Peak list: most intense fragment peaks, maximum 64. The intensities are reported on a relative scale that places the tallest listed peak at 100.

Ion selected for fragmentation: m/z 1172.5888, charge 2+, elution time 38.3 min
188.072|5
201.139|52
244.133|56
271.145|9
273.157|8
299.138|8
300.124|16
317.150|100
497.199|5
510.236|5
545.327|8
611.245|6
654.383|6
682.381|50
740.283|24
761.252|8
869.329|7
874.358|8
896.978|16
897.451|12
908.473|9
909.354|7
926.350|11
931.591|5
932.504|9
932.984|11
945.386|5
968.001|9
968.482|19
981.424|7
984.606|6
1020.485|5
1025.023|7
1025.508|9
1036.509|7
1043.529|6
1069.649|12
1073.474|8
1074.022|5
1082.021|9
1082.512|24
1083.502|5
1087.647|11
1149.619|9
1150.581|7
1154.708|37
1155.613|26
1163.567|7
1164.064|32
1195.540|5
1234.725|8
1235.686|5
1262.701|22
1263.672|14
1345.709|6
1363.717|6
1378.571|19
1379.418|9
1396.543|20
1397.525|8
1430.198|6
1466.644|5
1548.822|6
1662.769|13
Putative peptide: RQLFHPEQLITGKEDAANNY, 75%; alternatively RQIFHPEQLITGKEDAANNY, 25%
These differ only by I and L, which have the same mass.
Observed mass: 2343.163 Da
Ion assignments for the first candidate: 545.327 -> b4, 654.383 -> a5, 682.381 -> b5, 896.978 -> b15++, 908.473 -> b7, 932.504 -> b16++, 968.001 -> b17++, 981.424 -> y9, 1025.023 -> b18++, 1149.619 -> b9, 1163.567 -> parent-H2O++, 1164.064 -> parent-NH3++, 1195.540 -> y11, 1262.701 -> b10, 1662.769 -> y15

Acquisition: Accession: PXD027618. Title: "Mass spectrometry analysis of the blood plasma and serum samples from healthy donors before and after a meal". Source organism: Homo sapiens. Sample conditions: material: blood serum; clinical group: healthy; extract: endogenous peptides (below 10 kDa ultrafiltrate, C18 desalted). Enzyme: none (no digestion step). Acquired on Q Exactive HF.